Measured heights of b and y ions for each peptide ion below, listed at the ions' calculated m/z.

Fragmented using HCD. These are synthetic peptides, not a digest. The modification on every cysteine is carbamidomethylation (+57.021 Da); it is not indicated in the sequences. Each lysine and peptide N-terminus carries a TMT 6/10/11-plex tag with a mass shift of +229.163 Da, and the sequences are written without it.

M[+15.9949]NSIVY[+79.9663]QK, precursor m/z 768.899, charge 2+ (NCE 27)
376.276 999 y1
377.206 749 b1
491.249 440 b2
504.334 420 y2
578.281 380 b3
691.365 919 b4
747.364 859 y3
790.433 430 b5
846.432 839 y4
959.516 230 y5
1033.463 140 b6
1046.548 300 y6
1160.591 370 y7
1161.521 280 b7

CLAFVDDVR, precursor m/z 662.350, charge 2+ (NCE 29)
175.119 100 y1
274.187 999 y2
389.214 130 y3
390.201 30 b1
503.285 30 b2
574.322 70 b3
721.390 40 b4
820.459 70 b5
821.415 30 y7
934.499 40 y8
935.486 140 b6
1050.513 889 b7

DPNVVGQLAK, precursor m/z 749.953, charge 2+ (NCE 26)
345.197 999 b1
376.276 240 y1
442.250 20 b2
447.313 170 y2
556.293 50 b3
560.397 110 y3
577.858 170 y9^2+
655.361 260 b4
688.456 60 y4
745.477 460 y5
754.430 330 b5
811.451 50 b6
844.545 330 y6
939.510 110 b7
943.614 70 y7
1052.594 110 b8
1057.657 30 y8
1123.631 150 b9
1154.709 859 y9

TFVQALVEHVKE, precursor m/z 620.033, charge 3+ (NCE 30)
371.226 599 y4^2+
435.748 270 y5^2+
485.282 150 y6^2+
505.318 999 y2
577.355 290 b3
604.387 480 y3
627.856 539 b9^2+
677.390 370 b10^2+
690.906 90 y10^2+
741.446 400 y4
776.450 689 b5
870.488 450 y5
889.534 400 b6
969.557 120 y6
988.603 170 b7
1117.646 170 b8

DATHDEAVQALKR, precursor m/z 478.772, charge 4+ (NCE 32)
175.119 60 y1
327.674 170 b4^2+
345.197 60 b1
358.753 10 y4^2+
385.188 310 b5^2+
416.234 100 b2
422.782 60 y5^2+
449.709 160 b6^2+
465.935 220 y10^3+
472.316 120 y6^2+
485.227 170 b7^2+
499.618 10 y11^3+
507.835 310 y7^2+
517.282 450 b3
523.297 40 y12^3+
534.762 50 b8^2+
572.356 500 y8^2+
579.989 10 b12^3+
598.791 30 b9^2+
629.869 999 y9^2+
634.309 20 b10^2+
654.341 20 b4
698.399 60 y10^2+
844.557 10 y5

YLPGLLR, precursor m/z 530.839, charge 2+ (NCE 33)
175.119 999 y1
288.203 30 y2
393.234 100 b1
506.318 240 b2
555.361 140 y5
660.392 110 b4
668.445 60 y6
773.476 160 b5